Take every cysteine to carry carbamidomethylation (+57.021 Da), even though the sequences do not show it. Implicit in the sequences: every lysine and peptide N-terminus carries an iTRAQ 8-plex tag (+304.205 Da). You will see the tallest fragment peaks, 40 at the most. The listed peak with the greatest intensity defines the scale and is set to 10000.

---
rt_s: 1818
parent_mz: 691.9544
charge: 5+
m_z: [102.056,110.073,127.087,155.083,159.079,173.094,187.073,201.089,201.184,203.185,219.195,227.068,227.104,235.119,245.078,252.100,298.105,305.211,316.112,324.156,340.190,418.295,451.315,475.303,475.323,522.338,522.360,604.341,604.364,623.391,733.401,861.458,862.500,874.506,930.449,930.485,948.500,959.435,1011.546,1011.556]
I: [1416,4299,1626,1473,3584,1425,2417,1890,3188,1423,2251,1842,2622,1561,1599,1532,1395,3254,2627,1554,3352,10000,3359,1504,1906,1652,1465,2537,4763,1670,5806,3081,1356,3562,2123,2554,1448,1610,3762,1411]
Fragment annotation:
- y1, 451.32
- y2, 522.36
- y3, 623.39
- y6, 874.51
- y7, 1011.56
- y13²⁺, 862.50
- b1, 418.30
- b2, 475.32
- b3, 604.36
- b4, 733.40
- b5, 861.46
- b6, 948.50
- b6-H2O, 930.49
- internal GP-CO, 127.09
- internal GP, 155.08
- internal TA, 173.09
- internal GE, 187.07
- internal AE, 201.09
- internal PE, 227.10
- internal ED, 245.08
- internal GEE-H2O, 298.11
- internal GEE, 316.11
- internal PPE, 324.16
- E immonium, 102.06
- H immonium, 110.07
- cleaved tag, 305.21
Candidate: IGEEQSAEDAEDGPPELLFIHGGHTAK (good, 90%)
Modifications: only the fixed ones
Elemental formula: C137[13C]14H235N39[15N]2O51
Calculated mass: 3454.7466 Da
Precursor error: -3.2 ppm
Bond coverage: 12 of 26
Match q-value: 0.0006
From protein: Histone-binding protein RBBP4-like N-terminal domain-containing protein (RBBP7, A0ABI7W2K5)
Position in protein: 393-419
Taxon: Felis catus
Measured neutral mass: 3454.736 Da

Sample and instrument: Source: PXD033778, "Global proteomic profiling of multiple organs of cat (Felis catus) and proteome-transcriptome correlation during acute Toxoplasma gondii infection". Species: Felis catus. Sample details: time: 7 days post-infection. The peptides result from digestion with trypsin. The data come from TripleTOF 5600.